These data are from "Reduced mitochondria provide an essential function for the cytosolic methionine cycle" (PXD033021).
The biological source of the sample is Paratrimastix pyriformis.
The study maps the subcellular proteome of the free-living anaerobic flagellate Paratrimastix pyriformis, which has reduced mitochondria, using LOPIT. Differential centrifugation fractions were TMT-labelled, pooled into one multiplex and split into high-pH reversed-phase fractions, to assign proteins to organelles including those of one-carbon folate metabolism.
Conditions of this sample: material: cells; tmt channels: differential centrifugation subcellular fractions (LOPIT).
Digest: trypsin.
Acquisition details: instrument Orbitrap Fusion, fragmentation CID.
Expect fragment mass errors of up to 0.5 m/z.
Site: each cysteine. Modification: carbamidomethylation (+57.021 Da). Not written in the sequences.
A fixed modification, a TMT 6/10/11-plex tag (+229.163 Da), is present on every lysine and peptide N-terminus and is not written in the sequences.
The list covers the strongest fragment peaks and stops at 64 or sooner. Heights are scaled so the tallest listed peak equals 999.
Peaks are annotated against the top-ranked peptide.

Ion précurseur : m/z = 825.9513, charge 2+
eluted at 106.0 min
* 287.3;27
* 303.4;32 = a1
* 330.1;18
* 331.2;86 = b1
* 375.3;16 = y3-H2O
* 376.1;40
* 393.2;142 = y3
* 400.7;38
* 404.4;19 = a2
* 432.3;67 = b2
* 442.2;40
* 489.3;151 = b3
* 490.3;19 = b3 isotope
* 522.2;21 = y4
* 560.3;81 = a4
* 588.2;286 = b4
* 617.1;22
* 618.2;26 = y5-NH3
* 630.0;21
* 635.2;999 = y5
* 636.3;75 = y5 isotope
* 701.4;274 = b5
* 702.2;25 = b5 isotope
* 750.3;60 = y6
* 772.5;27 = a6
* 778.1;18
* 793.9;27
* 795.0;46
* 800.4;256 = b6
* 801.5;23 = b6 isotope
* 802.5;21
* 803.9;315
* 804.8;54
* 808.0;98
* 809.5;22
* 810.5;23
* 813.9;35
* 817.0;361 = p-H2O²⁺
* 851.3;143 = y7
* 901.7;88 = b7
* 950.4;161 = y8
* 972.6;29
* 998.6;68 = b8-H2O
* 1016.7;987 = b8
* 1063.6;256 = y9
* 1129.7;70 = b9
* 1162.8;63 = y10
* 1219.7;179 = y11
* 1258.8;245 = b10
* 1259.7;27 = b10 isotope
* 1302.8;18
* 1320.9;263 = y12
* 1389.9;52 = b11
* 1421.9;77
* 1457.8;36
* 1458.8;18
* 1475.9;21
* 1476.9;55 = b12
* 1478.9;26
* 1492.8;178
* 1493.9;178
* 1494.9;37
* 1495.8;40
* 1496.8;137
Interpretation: TTGVLVTDLEMSR, probability 99%
Formula: C67[13C]4H124N17[15N]O24S
Share of listed intensity explained: 77%
Protein match: Right handed beta helix domain-containing protein (PAPYR_5098, A0ABQ8UM34)
Location: 364-376